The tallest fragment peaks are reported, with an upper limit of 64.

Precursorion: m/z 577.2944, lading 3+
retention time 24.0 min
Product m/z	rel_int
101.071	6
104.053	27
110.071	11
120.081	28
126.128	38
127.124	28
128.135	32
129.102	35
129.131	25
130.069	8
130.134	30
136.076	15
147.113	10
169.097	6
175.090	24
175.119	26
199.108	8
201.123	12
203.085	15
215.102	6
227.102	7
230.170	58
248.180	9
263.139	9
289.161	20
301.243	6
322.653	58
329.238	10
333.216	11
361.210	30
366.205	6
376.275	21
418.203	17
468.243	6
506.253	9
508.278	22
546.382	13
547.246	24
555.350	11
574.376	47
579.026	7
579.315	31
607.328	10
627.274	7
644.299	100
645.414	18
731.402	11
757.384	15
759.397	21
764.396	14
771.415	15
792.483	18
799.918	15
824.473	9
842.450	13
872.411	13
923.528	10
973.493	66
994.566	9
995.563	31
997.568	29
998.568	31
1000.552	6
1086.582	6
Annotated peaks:
ion	m/z
immonium M	104.05
immonium F	120.08
a2	175.09
y1	175.12
b2	203.09
y2	289.16
y5^2	322.65
y3	418.20
int. PGVVD	468.24
b4	506.25
y4	547.25
y5-NH3	627.27
y5	644.30
a7	731.40
y6	757.38
b7	759.40
y13^2	764.40
y14^2	799.92
y7	872.41
b9	973.49
b10	1086.58
ID: MAFRPGVVDLPEENR
Est. probability: 0.99
Other possibilities: none
PTMs: none
Error: -0.2 ppm
Neutral mass: 1728.861 Da

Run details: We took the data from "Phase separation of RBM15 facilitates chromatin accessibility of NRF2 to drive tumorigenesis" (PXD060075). Taxonomy: Homo sapiens. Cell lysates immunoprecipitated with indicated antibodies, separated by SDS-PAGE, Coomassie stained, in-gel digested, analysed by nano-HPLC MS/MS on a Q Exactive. Conditions of this sample: extract: immunoprecipitate, in-gel digest. The sample was digested using trypsin. The instrument in this experiment was Q Exactive; ions were fragmented by HCD.